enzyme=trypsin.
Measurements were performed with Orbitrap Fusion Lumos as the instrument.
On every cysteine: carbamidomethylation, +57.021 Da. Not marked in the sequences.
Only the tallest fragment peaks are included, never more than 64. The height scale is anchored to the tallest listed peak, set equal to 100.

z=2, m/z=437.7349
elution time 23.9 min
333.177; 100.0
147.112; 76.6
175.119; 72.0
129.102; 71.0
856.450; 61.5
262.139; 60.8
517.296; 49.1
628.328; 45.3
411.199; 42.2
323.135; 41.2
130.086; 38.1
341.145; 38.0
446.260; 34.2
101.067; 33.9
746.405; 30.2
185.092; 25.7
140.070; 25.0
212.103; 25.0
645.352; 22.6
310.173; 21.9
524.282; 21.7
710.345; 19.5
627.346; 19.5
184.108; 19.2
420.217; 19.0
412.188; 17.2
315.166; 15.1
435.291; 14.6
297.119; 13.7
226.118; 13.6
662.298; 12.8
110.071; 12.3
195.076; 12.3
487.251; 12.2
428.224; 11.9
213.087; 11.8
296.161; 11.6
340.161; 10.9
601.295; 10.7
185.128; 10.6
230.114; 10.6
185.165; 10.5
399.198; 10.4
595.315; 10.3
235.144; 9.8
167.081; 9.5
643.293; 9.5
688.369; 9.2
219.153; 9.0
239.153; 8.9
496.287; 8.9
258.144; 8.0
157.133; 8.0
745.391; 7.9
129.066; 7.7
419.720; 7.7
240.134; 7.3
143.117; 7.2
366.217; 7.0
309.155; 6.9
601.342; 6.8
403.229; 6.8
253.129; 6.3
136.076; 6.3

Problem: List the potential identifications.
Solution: QTQAIADK (0.99)

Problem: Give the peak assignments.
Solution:
147.112 → y1
262.139 → y2
333.177 → y3
446.260 → y4
517.296 → y5
645.352 → y6
746.405 → y7
230.114 → b2
129.102 → y1-H2O
130.086 → y1-NH3
315.166 → y3-H2O
627.346 → y6-H2O
628.328 → y6-NH3
212.103 → b2-H2O
213.087 → b2-NH3
340.161 → b3-H2O
341.145 → b3-NH3
411.199 → b4-H2O
524.282 → b5-H2O
595.315 → b6-H2O
710.345 → b7-H2O
157.133 → AI-CO internal
185.128 → AI internal

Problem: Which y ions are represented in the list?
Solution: y1, y2, y3, y4, y5, y6 and y7.

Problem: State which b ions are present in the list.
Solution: b2.

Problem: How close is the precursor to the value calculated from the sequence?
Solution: Theoretical m/z = 437.7351, thus error = -0.4 ppm.